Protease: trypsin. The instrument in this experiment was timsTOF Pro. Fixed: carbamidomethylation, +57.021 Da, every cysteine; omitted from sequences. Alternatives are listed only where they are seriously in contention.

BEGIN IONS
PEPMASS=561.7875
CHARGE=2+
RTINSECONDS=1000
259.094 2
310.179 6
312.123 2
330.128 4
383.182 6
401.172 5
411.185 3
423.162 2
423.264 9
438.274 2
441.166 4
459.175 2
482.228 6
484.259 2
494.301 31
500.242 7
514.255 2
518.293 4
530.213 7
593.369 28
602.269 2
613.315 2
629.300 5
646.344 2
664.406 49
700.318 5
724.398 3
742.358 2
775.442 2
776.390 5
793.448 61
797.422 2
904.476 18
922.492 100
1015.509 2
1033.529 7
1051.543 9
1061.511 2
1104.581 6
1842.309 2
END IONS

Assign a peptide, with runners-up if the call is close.
AEEEAVALYK
Match confidence: confident

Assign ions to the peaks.
922.492: y_8, 793.448: y_7, 664.406: y_6, 494.301: y_4, 593.369: y_5, 904.476: y_8-H2O, 1051.543: y_9, 423.264: y_3, 1033.529: y_9-H2O, 530.213: b_5, 310.179: y_2, 700.318: b_7, 441.166: b_4-H2O, 330.128: b_3, 312.123: b_3-H2O, 259.094: int EE, 459.175: b_4, 775.442: y_7-H2O